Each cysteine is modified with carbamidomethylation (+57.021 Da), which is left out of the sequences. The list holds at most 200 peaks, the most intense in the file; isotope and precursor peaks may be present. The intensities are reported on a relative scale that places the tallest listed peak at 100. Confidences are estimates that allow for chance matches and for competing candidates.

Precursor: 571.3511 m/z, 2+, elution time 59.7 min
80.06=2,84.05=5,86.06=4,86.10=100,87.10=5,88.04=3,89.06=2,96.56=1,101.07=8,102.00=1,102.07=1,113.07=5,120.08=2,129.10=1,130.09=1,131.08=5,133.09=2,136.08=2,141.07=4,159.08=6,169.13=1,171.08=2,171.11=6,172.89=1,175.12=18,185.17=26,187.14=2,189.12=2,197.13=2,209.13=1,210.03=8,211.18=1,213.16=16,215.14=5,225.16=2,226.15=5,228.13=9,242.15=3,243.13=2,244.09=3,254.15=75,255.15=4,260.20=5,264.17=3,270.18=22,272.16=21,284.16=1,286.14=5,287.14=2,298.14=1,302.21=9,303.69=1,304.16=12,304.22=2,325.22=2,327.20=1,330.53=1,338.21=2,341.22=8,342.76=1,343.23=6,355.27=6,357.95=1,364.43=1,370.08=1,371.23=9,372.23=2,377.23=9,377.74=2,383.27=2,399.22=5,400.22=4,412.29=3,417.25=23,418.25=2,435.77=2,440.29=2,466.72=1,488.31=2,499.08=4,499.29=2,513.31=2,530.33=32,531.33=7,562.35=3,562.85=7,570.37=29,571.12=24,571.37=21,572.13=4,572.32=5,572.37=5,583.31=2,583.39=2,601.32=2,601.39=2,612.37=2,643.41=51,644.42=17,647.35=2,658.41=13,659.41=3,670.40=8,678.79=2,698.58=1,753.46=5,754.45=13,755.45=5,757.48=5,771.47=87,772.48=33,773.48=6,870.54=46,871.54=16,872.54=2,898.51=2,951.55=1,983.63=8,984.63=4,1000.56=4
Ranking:
* GTLVQLLLER (prob. 0.99)
Modifications: none; Formula: C51H92N14O15; Theoretical neutral mass: 1140.6867 Da; Error: +0.9 ppm; Share of listed intensity explained: 68%; Backbone bonds with an ion: 8 of 9; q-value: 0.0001; Neutral mass: 1140.688 Da; Residues the ladder does not order: G1-T2
Ions assigned:
mz,ion
84.05,imm. E-H2O
86.10,imm. L/I
87.10,imm. L/I isotope
101.07,imm. Q
131.08,a2
141.07,b2-H2O
159.08,b2
175.12,y1
187.14,int. TL-CO
197.13,int. TL-H2O
215.14,int. TL
228.13,int. VQ
242.15,int. QL
243.13,int. LE
254.15,b3-H2O
255.15,b3-H2O isotope
272.16,b3
287.14,y2-NH3
304.16,y2
341.22,int. LVQ
343.23,a4
371.23,b4
372.23,b4 isotope
377.23,y6-H2O++
377.74,y6-H2O++ isotope
400.22,y3-NH3
417.25,y3
418.25,y3 isotope
435.77,y7++
499.29,b5
513.31,y4-NH3
530.33,y4
531.33,y4 isotope
562.35,precursor-H2O++
612.37,b6
643.41,y5
644.42,y5 isotope
753.46,y6-H2O
754.45,y6-NH3
755.45,y6-NH3 isotope
771.47,y6
772.48,y6 isotope
773.48,y6 2nd isotope
870.54,y7
871.54,y7 isotope
872.54,y7 2nd isotope
983.63,y8
984.63,y8 isotope
Probably co-isolated: VLVSDSIDQVGIDILK/3 at m/z 571.99, with b2 213.16, y2 260.20, y4 488.31, b6 601.32, y5 601.39, y6 658.41, y7 757.48, y9 1000.56

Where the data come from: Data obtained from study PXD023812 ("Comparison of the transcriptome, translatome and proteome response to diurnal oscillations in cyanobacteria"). The sample was prepared from Synechocystis sp. PCC 6803 substr. GT-I. Sample conditions: strain: PCC 6803 substrain GT-I; material: cells; medium: BG-11; setting: turbidostat photobioreactor, artificial day-night light regime, 7% CO2. Enzyme: trypsin. MS instrument: Q Exactive HF | fragmentation: HCD.